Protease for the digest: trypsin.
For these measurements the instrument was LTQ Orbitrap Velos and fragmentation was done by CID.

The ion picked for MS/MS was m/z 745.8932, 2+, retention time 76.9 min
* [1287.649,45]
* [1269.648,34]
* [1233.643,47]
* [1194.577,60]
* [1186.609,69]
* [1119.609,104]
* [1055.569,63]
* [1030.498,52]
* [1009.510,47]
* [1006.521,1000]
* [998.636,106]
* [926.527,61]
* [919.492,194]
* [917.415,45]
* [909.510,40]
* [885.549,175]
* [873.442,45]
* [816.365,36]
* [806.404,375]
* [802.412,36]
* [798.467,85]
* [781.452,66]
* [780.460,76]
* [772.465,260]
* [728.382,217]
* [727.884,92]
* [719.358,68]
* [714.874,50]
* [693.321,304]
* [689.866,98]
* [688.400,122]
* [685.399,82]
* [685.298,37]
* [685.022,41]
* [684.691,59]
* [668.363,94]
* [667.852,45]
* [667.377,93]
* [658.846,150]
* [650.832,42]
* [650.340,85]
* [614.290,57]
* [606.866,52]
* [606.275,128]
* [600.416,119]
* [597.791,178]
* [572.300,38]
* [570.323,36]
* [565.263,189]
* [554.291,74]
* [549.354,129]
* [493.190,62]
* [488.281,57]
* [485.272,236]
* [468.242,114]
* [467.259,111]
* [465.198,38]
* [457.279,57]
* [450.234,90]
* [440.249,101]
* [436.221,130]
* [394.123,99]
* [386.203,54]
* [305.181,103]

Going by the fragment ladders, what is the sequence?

The neutral mass calculated from the precursor m/z 745.8932 and charge 2+ is 1489.772 Da.

We read the y series from the C-terminus, starting from water plus a proton (19.018):
y? 305.181: +286.163 = an unresolved gap
y? 436.221: +131.040 = M
y? 565.263: +129.042 = E
y? 693.321: +128.058 = Q
y? 806.404: +113.083 = L/I
y? 919.492: +113.088 = L/I
y? 1006.521: +87.029 = S
y? 1119.609: +113.088 = L/I
y? 1233.643: +114.034 = N
Beyond the last y ion, up to the whole peptide (MH+): 257.14 = maybe A + W, or E + K, or R + T; order not shown

b series | from N-terminus | start H+ (1.007):
b? 485.272: +484.265 = an unresolved gap
b? 572.300: +87.028 = S
b? 798.467: +226.167 = a gap consistent with L/I + L/I
b? 926.527: +128.060 = Q
b? 1055.569: +129.042 = E
b? 1186.609: +131.040 = M
b? 1287.649: +101.040 = T
From the last b ion up to MH+ less water: 185.12 = maybe G + K; order not shown

What the steps support is [257.14]NLSLLQEMT[185.12]; they leave the rest open. Mass does not tell L from I, so L stands for either.

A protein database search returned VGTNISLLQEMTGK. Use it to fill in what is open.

257.14 Da is VGT, whose residues add up to 257.138.
185.12 Da is GK, whose residues add up to 185.116.
Total: 1489.781 Da calculated, 1489.772 Da from the precursor.

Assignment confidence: 99%
Matched peaks: {"y3": 305.181, "int GTNI": 386.203, "y4": 436.221, "b5-H2O": 467.259, "b5-NH3": 468.242, "b5": 485.272, "b6-H2O": 554.291, "y5": 565.263, "b6": 572.300, "y12-H2O++": 658.846, "b7-H2O": 667.377, "y12++": 667.852, "b7-NH3": 668.363, "y6": 693.321, "b8-H2O": 780.460, "b8-NH3": 781.452, "b8": 798.467, "y7": 806.404, "b9-NH3": 909.510, "y8": 919.492, "b9": 926.527, "y9": 1006.521, "b10": 1055.569, "y10": 1119.609, "b11": 1186.609, "y11": 1233.643, "b12-H2O": 1269.648, "b12": 1287.649}